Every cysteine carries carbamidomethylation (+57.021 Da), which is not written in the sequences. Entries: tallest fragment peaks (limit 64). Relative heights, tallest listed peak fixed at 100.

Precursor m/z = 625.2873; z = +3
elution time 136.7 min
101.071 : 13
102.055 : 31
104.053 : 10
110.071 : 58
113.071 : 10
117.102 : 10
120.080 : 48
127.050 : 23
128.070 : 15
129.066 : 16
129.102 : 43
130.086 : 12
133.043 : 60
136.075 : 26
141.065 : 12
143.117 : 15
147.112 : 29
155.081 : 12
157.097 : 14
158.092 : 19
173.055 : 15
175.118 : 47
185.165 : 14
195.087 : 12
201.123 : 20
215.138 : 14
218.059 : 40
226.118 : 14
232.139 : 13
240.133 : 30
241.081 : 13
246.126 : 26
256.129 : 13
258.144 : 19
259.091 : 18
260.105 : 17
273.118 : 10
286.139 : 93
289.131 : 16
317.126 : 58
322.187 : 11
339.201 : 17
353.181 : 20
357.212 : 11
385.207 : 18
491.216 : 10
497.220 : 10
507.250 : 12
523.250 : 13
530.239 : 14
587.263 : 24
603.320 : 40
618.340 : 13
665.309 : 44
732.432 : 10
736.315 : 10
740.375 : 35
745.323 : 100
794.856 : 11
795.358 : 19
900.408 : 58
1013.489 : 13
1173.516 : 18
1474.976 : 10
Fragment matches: 175.118 y1 +R; 232.139 y2 +G; 603.320 y6; 740.375 y7 +H; 900.408 y8 +C; 1013.489 y9 +I; 507.250 y9^2+; 1173.516 y10 +C; 587.263 y10^2+; 665.309 y12^2+ +GV; 745.323 y13^2+ +C; 794.856 y14^2+ +V; 530.239 y14^3+; 173.055 b2 +GD; 286.139 b3 +L; 385.207 b4 +V; 158.092 y1-17; 736.315 y13-18^2+; 258.144 a3; 357.212 a4; 129.102 int GV-28; 157.097 int GV; 195.087 int HG; 218.059 int CG; 260.105 int VC; 273.118 int GTN; 317.126 int VCG; 110.071 imm. H; 133.043 imm. C(cam); 795.358 y14^2+ 13C
ID: GDLVCGVCICHGTNVGR
Confidence in the match: confident, 99%
Calculated mass: 1872.8393 Da
Precursor mass error: +0.4 ppm
Explained intensity: 62%
Bonds covered: 11 of 16
Protein: Integrin beta (bma-pat-3, A0A0K0JT35)
Taxon: Brugia malayi
Measured neutral mass: 1872.840 Da
Order not shown by the fragments: G1-D2, G6-V7, G12-V15

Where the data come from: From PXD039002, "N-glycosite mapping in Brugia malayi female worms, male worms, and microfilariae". This one is from Brugia malayi. Conditions of this sample: material: whole worms; time: adult male; treatment: PNGase F deglycosylation in 18O water; extract: total tryptic peptides (no enrichment). Proteolytic enzyme: trypsin. Source instrument: Q Exactive.